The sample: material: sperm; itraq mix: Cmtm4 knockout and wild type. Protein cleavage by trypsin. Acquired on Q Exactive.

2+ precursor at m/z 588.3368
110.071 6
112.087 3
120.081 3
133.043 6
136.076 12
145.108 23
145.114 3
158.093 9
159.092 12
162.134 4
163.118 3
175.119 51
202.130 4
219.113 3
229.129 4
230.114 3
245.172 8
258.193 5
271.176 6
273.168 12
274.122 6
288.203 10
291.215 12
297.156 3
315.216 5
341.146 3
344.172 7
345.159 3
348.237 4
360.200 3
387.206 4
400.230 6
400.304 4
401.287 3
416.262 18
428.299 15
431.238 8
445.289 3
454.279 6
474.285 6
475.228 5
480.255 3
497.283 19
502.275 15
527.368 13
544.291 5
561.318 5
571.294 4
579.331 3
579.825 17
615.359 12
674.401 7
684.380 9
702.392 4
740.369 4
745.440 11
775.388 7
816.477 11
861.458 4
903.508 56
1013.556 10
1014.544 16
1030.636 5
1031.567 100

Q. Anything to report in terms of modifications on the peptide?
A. Yes, this peptide carries an iTRAQ 4-plex tag on the N-terminus and carbamidomethylation on C6.

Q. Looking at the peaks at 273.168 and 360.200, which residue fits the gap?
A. Here the gap is 87.032, a match for serine (S) with its residue mass of 87.032.

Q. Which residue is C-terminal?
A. Arginine [R].

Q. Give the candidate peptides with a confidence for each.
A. [iTRAQ4plex]-QSAALC[Carbamidomethyl]LLR
How sure: 99%

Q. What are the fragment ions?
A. 112.087 imm R-NH3, 133.043 imm C(cam), 145.108 whole tag, 158.093 y1-NH3, 175.119 y1, 230.114 int(SAA), 245.172 a1, 271.176 y2-NH3, 273.168 b1, 274.122 int(LC[Carbamidomethyl]), 288.203 y2, 345.159 int(ALC[Carbamidomethyl]), 360.200 b2, 387.206 int(LC[Carbamidomethyl]L), 400.230 y7-NH3++, 401.287 y3, 431.238 b3, 502.275 b4, 544.291 y4-NH3, 561.318 y4, 579.331 prec-H2O++, 579.825 prec-NH3++, 615.359 b5, 674.401 y5, 745.440 y6, 775.388 b6, 816.477 y7, 903.508 y8

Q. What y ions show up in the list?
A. y1, y2, y3, y4, y5, y6, y7 and y8.

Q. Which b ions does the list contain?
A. b1, b2, b3, b4, b5 and b6.

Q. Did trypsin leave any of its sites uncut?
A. There are none.